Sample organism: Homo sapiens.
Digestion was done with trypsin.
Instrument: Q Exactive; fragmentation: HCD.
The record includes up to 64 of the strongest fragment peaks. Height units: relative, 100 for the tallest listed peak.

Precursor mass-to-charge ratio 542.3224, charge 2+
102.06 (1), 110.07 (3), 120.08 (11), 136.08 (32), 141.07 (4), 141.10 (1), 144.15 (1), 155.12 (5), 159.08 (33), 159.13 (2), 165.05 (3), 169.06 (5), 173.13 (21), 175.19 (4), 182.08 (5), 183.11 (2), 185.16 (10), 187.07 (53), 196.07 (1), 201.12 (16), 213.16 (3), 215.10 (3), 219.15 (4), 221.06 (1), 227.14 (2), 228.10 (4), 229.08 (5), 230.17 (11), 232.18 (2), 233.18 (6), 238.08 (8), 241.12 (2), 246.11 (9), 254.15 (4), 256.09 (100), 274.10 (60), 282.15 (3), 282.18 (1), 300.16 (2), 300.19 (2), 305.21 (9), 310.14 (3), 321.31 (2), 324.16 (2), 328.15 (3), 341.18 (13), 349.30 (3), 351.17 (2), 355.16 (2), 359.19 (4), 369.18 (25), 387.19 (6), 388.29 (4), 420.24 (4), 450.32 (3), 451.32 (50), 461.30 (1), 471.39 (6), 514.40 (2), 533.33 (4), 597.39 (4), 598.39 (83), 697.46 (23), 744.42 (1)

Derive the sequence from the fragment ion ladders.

For precursor m/z 542.3224 and charge 2+: neutral mass 1082.630 Da.

The y ladder begins at 19.018 (water plus a proton) and is read from the C-terminus:
y1 451.32: +432.30 = K(+304.21)
y2 598.39: +147.07 = F
y3 697.46: +99.07 = V
The whole peptide (MH+) lies 386.18 above the last y ion, matching a gap of unknown composition

b ladder, read from the N-terminal end, beginning with a proton (1.007):
b? 187.07: +186.06 = a gap (could be W, or A + D, or E + G, in either order)
b? 274.10: +87.03 = S
b? 387.19: +113.09 = L/I
End of the b ladder to MH+ - H2O: 678.44 = a gap of unknown composition

That gives [gap 186.06]SLVFK[TMTpro]; these steps do not settle the rest. Each L may be isoleucine.

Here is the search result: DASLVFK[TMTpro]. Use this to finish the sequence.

DA accounts for the 186.06 gap (calc. 186.064).
The whole peptide comes to 1082.630 Da, against 1082.630 measured.

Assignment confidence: 0.95
Explained peaks: imm(F) (120.08); a2+ (159.08); b2-H2O+ (169.06); internal-SL-CO (173.13); internal-SL-H2O (183.11); internal-LV-CO (185.16); b2+ (187.07); internal-SL (201.12); internal-LV (213.16); a3+ (246.11); b3-H2O+ (256.09); b3+ (274.10); internal-SLV-H2O (282.18); internal-SLV (300.19); cleaved tag (305.21); a4+ (359.19); b4-H2O+ (369.18); b4+ (387.19); y1+ (451.32); y2+ (598.39); y3+ (697.46)